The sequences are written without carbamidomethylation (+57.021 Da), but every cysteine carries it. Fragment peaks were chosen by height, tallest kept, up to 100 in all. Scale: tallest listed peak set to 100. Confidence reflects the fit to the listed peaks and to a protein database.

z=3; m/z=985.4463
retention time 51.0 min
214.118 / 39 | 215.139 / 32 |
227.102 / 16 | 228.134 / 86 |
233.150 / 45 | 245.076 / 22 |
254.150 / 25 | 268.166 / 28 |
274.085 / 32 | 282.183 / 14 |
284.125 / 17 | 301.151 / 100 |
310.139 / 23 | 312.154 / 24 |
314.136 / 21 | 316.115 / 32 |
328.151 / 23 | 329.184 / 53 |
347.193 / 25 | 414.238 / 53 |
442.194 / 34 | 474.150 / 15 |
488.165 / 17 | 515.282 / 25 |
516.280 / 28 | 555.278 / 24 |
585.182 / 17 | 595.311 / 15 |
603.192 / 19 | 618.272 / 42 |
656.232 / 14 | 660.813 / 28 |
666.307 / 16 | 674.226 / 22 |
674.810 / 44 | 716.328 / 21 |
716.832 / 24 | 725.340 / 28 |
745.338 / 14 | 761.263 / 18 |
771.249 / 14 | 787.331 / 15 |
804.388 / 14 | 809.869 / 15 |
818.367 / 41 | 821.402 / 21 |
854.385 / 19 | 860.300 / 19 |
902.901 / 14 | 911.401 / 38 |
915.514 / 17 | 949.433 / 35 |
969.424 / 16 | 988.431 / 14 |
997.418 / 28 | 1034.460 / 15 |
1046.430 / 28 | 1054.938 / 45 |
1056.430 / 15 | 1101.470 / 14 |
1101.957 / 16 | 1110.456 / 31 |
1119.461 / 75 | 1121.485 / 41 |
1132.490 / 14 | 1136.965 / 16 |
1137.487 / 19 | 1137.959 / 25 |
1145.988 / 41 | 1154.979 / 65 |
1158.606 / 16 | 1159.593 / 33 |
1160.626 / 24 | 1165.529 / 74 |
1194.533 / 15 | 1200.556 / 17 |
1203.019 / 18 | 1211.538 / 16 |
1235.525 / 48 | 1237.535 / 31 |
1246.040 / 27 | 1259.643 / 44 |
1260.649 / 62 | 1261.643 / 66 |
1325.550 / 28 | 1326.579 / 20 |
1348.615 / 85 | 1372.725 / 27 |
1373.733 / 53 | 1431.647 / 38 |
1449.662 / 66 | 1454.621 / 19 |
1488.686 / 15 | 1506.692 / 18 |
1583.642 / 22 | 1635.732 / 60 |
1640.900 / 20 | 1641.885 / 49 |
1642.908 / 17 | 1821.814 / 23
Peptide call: SPEGAIEHQGDNLTGEGEGDDEAISVNLT (prob. 0.99)
Elemental formula: C120H188N34O53; Theoretical neutral mass: 2953.3061 Da; Share of listed intensity explained: 54%; Protein's organism: Frankia alni; Cleavage: one end was not made by the enzyme
Identified fragments: 301.15 = internal SVN, 228.13 = internal NL, 1348.62 = b13, 1119.46 = b22²⁺, 1449.66 = b14, 1154.98 = b23²⁺, 1635.73 = b16, 329.18 = y3-H2O, 414.24 = internal ISVN, 1235.53 = b12, 1054.94 = b21²⁺, 233.15 = y2, 674.81 = b13²⁺, 618.27 = b12²⁺, 818.37 = b16²⁺, 1121.49 = b11, 214.12 = internal VN, 911.40 = b18²⁺, 1431.65 = b14-H2O, 949.43 = b9, 442.19 = b5, 215.14 = y2-H2O, 316.12 = internal EGE, 1110.46 = b22-H2O²⁺, 725.34 = b14²⁺, 1046.43 = b21-NH3²⁺, 997.42 = b20²⁺, 1246.04 = b25-H2O²⁺, 515.28 = y5-H2O, 347.19 = y3, 716.83 = b14-H2O²⁺ 13C, 555.28 = b6, 245.08 = internal DE, 716.33 = b14-H2O²⁺, 314.14 = b3, 1506.69 = b15, 1203.02 = b24-NH3²⁺, 284.13 = internal PEG, 227.10 = internal PE, 666.31 = b7-H2O, 1488.69 = b15-H2O, 745.34 = b15-NH3²⁺

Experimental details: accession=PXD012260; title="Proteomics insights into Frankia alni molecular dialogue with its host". The specimen is from Frankia alni ACN14a. Proteomic profiling of the nitrogen-fixing actinobacterium Frankia alni ACN14a to define proteins involved in its molecular dialogue with its actinorhizal plant host. Sample details: strain: ACN14a. Proteolysis: trypsin. Acquisition was done on Q Exactive.